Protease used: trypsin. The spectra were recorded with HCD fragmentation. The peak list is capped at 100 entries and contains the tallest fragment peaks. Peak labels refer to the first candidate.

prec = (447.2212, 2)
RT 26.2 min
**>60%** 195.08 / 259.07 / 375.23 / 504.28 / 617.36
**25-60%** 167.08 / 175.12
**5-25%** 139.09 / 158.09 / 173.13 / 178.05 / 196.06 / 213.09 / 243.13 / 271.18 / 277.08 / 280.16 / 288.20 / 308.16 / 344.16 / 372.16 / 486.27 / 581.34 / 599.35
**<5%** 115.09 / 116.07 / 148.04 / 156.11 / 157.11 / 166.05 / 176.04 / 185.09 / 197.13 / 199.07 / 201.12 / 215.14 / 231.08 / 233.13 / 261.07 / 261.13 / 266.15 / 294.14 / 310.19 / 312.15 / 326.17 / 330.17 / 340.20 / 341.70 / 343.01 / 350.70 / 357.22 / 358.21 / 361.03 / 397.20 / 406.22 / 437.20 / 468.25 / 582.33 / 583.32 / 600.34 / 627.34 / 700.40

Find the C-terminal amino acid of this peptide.
Arginine (R)

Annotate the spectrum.
157.11 y1-H2O | 158.09 y1-NH3 | 173.13 int. SI-CO | 175.12 y1 | 201.12 int. SI | 213.09 b2-CH4SO | 215.14 int. LE-CO | 233.13 int. M(ox)L-CO | 243.13 int. LE | 259.07 b2-H2O | 261.13 int. M(ox)L | 271.18 y2-NH3 | 277.08 b2 | 288.20 y2 | 312.15 int. LES-H2O | 326.17 b3-CH4SO | 330.17 int. LES | 357.22 y3-H2O | 358.21 y3-NH3 | 372.16 b3-H2O | 375.23 y3 | 486.27 y4-H2O | 504.28 y4 | 599.35 y5-H2O | 600.34 y5-NH3 | 617.36 y5 | 700.40 y6-CH4SO

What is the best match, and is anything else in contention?
#1 EM(ox)LESIR - firm, 99%

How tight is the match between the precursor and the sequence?
The calculated value is m/z 447.2235, and the resulting error is -5.1 ppm.

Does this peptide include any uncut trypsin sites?
Zero.

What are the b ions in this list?
b2.

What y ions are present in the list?
y1, y2, y3, y4 and y5.